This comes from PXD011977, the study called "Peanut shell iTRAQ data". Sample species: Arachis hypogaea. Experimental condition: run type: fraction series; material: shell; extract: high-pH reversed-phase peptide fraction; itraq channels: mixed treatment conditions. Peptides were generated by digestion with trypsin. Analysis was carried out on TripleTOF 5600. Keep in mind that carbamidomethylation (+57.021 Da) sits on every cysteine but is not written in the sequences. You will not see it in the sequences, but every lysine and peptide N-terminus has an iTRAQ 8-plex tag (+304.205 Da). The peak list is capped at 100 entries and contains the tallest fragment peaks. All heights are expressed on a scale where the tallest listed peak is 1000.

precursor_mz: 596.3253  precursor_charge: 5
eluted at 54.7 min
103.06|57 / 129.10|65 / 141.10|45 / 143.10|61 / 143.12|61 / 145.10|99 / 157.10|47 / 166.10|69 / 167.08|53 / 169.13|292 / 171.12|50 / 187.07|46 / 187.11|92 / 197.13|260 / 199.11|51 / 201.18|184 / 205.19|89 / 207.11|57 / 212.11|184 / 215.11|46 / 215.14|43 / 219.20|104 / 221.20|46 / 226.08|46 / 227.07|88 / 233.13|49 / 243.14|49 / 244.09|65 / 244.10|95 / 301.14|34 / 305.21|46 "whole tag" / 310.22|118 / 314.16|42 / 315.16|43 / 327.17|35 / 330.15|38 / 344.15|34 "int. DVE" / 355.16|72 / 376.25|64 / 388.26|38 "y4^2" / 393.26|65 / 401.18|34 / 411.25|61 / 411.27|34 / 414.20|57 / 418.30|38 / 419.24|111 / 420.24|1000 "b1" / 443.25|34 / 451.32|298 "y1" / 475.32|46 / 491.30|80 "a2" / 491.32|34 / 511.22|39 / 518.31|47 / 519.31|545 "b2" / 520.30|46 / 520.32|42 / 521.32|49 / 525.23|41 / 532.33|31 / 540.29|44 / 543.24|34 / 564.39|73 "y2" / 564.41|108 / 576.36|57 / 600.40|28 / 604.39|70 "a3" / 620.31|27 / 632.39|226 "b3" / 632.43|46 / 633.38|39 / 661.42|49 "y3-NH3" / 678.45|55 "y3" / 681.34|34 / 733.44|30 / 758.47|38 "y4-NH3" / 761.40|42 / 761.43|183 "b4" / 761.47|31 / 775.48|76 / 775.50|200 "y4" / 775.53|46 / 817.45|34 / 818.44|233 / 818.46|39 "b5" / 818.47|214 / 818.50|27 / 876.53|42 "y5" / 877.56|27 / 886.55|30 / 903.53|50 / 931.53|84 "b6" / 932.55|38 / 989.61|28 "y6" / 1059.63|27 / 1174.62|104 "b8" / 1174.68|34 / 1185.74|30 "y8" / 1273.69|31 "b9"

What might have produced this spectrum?
1. DVLEGIQDVEGVSFPVLTPNLK, 0.99